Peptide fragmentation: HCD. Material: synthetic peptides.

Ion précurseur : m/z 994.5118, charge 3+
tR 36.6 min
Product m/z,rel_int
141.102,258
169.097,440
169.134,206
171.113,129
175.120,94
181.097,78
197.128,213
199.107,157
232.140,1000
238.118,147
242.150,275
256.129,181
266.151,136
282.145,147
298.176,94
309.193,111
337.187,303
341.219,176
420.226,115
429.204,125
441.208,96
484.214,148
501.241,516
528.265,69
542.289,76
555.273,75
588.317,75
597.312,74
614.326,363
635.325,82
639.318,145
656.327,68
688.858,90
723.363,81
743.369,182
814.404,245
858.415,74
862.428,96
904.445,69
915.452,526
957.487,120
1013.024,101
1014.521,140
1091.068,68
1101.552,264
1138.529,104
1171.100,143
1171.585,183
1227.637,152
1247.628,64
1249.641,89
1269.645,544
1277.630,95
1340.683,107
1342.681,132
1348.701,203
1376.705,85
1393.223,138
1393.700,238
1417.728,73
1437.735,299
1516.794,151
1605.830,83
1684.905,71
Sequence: VPTTELC[Carbamidomethyl]RPPGPAPAPAPASVTAELPGDGR, 0.99
Modified residues: carbamidomethylation on C7
Calculated mass: 2980.5077 Da
Precursor error: +2.0 ppm
Explained intensity: 73%
Measured neutral mass: 2980.514 Da
Order not shown by the fragments: V1-P2, T4-E5, P9-A13, P14-A15, P18-A19, P26-D28
Assignments: {"y2": 232.140, "y13": 1269.645, "y9": 915.452, "y5": 501.241, "PA internal": 169.097, "y6": 614.326, "PAPA internal": 337.187, "y15": 1437.735, "y11": 1101.552, "PA-CO internal": 141.102, "y8": 814.404, "b2": 197.128, "a2": 169.134, "a13": 1348.701, "y7": 743.369, "PAS internal": 256.129, "PT internal": 199.107, "y25^2+": 1227.637, "y5-NH3": 484.214, "PAS-H2O internal": 238.118, "y24^2+": 1171.100, "y10": 1014.521, "PAP internal": 266.151, "y27^2+": 1342.681, "PT-CO internal": 171.113, "b8": 957.487, "PPGPA internal": 420.226, "y14": 1340.683, "y22^2+": 1013.024, "y1": 175.120, "b3": 298.176, "b13^2+": 688.858, "b13": 1376.705, "y17": 1605.830, "y13^2+": 635.325, "PT-H2O internal": 181.097, "b5": 528.265, "y23^2+": 1091.068}